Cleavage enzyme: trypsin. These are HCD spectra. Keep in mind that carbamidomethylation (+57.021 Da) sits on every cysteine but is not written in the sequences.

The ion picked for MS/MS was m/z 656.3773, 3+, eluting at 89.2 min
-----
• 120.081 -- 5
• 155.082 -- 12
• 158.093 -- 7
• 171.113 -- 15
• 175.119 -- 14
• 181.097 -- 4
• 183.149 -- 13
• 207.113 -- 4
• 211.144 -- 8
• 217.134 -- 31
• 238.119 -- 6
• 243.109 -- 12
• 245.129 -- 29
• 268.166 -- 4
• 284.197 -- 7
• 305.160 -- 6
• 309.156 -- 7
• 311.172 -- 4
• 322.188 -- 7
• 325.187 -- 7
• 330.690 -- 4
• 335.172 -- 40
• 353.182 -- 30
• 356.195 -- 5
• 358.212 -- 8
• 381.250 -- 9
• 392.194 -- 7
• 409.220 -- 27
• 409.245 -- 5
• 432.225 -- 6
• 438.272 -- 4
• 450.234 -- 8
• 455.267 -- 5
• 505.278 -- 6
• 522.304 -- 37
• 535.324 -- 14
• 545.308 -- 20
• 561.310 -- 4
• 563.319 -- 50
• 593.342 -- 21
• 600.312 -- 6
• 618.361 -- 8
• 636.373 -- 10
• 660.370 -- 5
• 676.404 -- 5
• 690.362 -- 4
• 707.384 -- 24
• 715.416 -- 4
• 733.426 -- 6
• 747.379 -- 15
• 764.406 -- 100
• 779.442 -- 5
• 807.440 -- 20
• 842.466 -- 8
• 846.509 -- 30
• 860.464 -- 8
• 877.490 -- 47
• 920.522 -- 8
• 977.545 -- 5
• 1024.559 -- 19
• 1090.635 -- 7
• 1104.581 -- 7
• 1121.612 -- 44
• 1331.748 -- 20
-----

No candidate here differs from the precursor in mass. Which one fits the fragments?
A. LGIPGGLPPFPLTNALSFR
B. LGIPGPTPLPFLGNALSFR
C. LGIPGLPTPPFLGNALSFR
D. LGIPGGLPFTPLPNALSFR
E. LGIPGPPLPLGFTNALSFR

Option: B; peptide: LGIPGPTPLPFLGNALSFR. Matched b and y ion counts: 11 for A, 22 for B, 19 for C, 11 for D and 12 for E.

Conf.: very high, 99%
Fragment annotation:
175.12,y1
322.19,y2
409.22,y3
522.30,y4
593.34,y5
707.38,y6
764.41,y7
877.49,y8
1024.56,y9
1121.61,y10
561.31,y10++
1331.75,y12
842.47,y16++
171.11,b2
284.20,b3
381.25,b4
438.27,b5
535.32,b6
636.37,b7
733.43,b8
846.51,b9
1090.64,b11
158.09,y1-NH3
305.16,y2-NH3
392.19,y3-NH3
505.28,y4-NH3
690.36,y6-NH3
747.38,y7-NH3
860.46,y8-NH3
1104.58,y10-NH3
618.36,b7-H2O
715.42,b8-H2O
155.08,int PG
183.15,int IP-CO
211.14,int IP
217.13,int PF-CO
243.11,int GNA
245.13,int PF
268.17,int GIP
325.19,int GIPG
353.18,int PGPT
356.20,int LGNA
358.21,int LPF
409.25,int PTPL
432.23,int FLGN
450.23,int PGPTP
455.27,int PLPF
563.32,int PGPTPL
600.31,int PFLGNA
120.08,Imm-F